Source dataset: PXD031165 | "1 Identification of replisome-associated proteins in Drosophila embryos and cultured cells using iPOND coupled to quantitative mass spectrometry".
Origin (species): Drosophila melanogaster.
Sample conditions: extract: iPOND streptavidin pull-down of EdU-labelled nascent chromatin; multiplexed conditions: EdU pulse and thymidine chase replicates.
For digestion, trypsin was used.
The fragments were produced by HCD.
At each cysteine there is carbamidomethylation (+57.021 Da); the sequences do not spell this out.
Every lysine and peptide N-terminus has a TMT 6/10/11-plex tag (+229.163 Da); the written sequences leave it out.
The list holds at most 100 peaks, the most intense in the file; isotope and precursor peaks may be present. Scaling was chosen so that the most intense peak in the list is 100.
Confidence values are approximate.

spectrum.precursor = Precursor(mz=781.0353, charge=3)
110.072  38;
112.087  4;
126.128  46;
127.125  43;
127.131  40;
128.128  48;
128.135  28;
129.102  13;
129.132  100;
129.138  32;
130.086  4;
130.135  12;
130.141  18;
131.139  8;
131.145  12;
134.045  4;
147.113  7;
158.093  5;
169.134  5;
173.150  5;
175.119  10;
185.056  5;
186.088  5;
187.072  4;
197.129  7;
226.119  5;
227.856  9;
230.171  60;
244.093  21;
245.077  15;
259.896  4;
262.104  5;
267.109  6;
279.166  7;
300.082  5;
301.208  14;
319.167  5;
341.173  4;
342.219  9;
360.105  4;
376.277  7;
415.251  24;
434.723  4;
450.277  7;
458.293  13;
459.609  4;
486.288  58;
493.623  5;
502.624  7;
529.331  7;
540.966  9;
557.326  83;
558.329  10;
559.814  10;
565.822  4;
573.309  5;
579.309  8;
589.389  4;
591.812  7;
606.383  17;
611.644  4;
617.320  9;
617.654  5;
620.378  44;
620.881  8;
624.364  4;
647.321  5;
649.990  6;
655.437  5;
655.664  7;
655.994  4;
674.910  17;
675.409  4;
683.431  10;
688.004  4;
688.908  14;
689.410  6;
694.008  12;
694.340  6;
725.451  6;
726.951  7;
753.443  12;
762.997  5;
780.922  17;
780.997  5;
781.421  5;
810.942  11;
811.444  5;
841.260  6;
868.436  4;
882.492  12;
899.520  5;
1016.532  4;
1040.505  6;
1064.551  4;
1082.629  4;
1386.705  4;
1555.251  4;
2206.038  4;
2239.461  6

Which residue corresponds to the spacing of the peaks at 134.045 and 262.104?
The residue mass of glutamine (Q) is 128.059, which matches the gap of 128.059.

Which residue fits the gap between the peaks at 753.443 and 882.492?
The gap equals 129.049 and corresponds to glutamate (E), which has a residue mass of 129.043.

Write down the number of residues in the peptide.
17 amino acid residues.

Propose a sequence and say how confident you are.
ANAAPVEKHEDNDDDQD (99%)

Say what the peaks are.
110.072 immonium H, 126.128 tag reporter, 127.125 tag reporter, 127.131 tag reporter, 128.128 tag reporter, 128.135 tag reporter, 129.132 tag reporter, 129.138 tag reporter, 130.135 tag reporter, 130.141 tag reporter, 131.139 tag reporter, 131.145 tag reporter, 134.045 y1, 158.093 NA-CO internal, 169.134 PV-CO internal, 186.088 NA internal, 197.129 PV internal, 230.171 tag ion, 244.093 y2-H2O, 245.077 y2-NH3, 262.104 y2, 267.109 HE internal, 301.208 b1, 360.105 y3-NH3, 415.251 b2, 458.293 a3, 486.288 b3, 529.331 a4, 557.326 b4, 558.329 b4 13C, 620.378 b8++, 620.881 b8++ 13C, 624.364 EKH internal, 683.431 PVEK internal, 688.908 b9++, 689.410 b9++ 13C, 725.451 a6, 753.443 b6, 810.942 b11++, 811.444 b11++ 13C, 882.492 b7, 1040.505 b15++

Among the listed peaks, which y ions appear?
y1 and y2.

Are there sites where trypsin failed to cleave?
The chain stayed uncut after K8, which makes 1.

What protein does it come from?
Chromosomal protein D1 (D1, P22058), residues 226 to 242.

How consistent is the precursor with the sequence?
Calculated m/z 781.0363 implies an error of -1.3 ppm.